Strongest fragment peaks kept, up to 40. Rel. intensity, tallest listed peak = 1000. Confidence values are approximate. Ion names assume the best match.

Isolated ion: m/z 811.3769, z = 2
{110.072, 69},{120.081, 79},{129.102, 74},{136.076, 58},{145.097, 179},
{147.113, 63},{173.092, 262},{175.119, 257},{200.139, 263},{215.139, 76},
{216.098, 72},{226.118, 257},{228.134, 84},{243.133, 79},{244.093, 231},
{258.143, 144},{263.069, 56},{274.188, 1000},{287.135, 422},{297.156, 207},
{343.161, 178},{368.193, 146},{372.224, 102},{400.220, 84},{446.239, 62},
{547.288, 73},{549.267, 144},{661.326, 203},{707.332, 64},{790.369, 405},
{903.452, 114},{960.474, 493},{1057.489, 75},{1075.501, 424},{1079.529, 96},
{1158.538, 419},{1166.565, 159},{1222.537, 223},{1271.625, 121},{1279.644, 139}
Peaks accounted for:
175.12  y1
274.19  y2
446.24  y4
547.29  y5
661.33  y6
790.37  y7
903.45  y8
960.47  y9
1075.50  y10
1222.54  y11
173.09  b2
287.14  b3
400.22  b4
1057.49  y10-H2O
1158.54  y11-CH4SO
1271.63  y12-CH4SO
145.10  a2
372.22  a4
200.14  internal NI-CO
215.14  internal IE-CO
216.10  internal NT
228.13  internal NI
243.13  internal IE
244.09  internal EN
263.07  internal M(ox)D
Likeliest peptide: TANIM(ox)DGIENTGDVR - 99%
PTMs: oxidation on M5 | Molecular formula: C64H108N20O27S | Calculated monoisotopic mass: 1620.7413 Da | Matched intensity: 75% | Cleavages seen: 12 of 14 | Order not fixed by the main ion series: T1-A2, G12-D13

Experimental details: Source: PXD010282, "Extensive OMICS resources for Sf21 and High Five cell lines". The study's record names Spodoptera frugiperda and Trichoplusia ni. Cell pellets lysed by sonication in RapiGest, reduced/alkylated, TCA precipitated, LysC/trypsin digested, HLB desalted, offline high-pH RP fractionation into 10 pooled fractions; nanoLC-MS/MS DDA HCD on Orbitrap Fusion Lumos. Digestion was done with trypsin. Fragment peaks have been charge-reduced to 1+ wherever their charge could be determined.